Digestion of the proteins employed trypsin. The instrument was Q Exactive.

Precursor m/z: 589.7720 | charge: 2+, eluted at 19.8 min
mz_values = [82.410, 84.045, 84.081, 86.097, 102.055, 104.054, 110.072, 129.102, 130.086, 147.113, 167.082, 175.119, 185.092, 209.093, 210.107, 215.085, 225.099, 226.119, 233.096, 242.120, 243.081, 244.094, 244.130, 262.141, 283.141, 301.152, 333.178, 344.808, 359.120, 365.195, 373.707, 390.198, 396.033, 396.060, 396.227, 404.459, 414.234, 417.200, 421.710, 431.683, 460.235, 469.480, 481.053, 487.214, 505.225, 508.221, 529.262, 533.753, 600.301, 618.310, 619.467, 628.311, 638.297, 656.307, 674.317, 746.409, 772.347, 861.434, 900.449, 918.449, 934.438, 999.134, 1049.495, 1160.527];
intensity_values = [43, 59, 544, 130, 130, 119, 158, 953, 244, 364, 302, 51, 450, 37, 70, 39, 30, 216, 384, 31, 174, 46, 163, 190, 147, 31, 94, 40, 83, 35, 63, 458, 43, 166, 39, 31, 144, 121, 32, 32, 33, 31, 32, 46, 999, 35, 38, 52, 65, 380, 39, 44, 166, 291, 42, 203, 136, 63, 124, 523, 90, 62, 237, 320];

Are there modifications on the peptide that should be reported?
Modified: yes (deamidation on N7).

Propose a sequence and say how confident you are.
* EMGDKIN(deam)GADK | 0.99

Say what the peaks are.
y(1) = 147.11 | y(2) = 262.14 | y(3) = 333.18 | y(4) = 390.20 | y(5) = 505.23 | y(6) = 618.31 | y(7) = 746.41 | y(7)++ = 373.71 | y(8) = 861.43 | y(9) = 918.45 | y(10) = 1049.50 | b(6) = 674.32 | y(1)-H2O = 129.10 | y(1)-NH3 = 130.09 | y(2)-H2O = 244.13 | y(5)-H2O = 487.21 | y(6)-H2O = 600.30 | y(7)-NH3++ = 365.20 | y(9)-H2O = 900.45 | b(2)-H2O = 243.08 | b(6)-H2O = 656.31 | a(1) = 102.06 | a(2) = 233.10 | internal N(deam)GA = 244.09 | internal GDK = 301.15 | internal N(deam)GAD = 359.12 | internal GDKI = 414.23 | imm E-H2O = 84.05 | imm K-NH3 = 84.08 | imm L/I = 86.10 | imm M = 104.05

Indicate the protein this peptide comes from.
Chaperone protein DnaK (dnaK, A0A0B7GVT9, Treponema phagedenis), residues 546 to 556.

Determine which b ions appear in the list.
b6.

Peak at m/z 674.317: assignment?
You are looking at b(6) at m/z 674.317, which corresponds to the first 6 residues (EMGDKI), charge 1+.

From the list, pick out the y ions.
y1, y2, y3, y4, y5, y6, y7, y8, y9 and y10.